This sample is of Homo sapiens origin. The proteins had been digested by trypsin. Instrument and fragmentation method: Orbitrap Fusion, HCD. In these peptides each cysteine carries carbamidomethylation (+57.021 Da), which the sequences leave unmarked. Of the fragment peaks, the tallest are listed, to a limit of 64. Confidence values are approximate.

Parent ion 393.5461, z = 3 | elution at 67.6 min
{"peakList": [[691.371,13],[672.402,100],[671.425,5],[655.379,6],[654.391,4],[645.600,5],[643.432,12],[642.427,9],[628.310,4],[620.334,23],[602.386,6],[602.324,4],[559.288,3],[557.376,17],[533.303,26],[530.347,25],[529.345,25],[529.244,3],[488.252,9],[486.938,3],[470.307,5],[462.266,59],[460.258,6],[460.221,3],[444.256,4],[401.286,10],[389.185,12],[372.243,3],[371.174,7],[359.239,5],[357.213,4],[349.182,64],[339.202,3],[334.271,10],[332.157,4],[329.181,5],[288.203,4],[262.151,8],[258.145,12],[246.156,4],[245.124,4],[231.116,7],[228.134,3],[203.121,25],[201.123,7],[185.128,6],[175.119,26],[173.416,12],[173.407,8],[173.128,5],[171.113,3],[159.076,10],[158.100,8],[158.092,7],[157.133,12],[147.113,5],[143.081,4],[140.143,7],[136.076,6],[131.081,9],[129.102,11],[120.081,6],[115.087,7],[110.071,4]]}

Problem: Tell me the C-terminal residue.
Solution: Arginine [R].

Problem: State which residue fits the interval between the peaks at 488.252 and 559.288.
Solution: That is a gap of 71.036, so it matches alanine (A) (residue mass 71.037).

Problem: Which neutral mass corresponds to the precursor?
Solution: Result 1177.616 Da; calc: (m/z − 1.00728) × 3.

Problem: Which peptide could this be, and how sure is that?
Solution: MVTGVASALSSR (confidence 99%)

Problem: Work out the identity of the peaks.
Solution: 175.119 is y1, 262.151 is y2, 349.182 is y3, 462.266 is y4, 533.303 is y5, 620.334 is y6, 691.371 is y7, 231.116 is b2, 389.185 is b4, 488.252 is b5, 559.288 is b6, 158.092 is y1-NH3, 245.124 is y2-NH3, 332.157 is y3-NH3, 444.256 is y4-H2O, 602.324 is y6-H2O, 371.174 is b4-H2O, 628.310 is b7-H2O, 203.121 is a2, 460.258 is a5, 131.081 is internal TG-CO, 157.133 is internal AL-CO, 159.076 is internal TG, 171.113 is internal VA, 173.128 is internal VT-CO, 185.128 is internal AL, 201.123 is internal VT, 228.134 is internal GVA, 258.145 is internal VTG, 329.181 is internal TGVA, 357.213 is internal VTGV

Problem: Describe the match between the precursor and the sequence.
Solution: The m/z calculates to 393.5448, so the error is +3.4 ppm.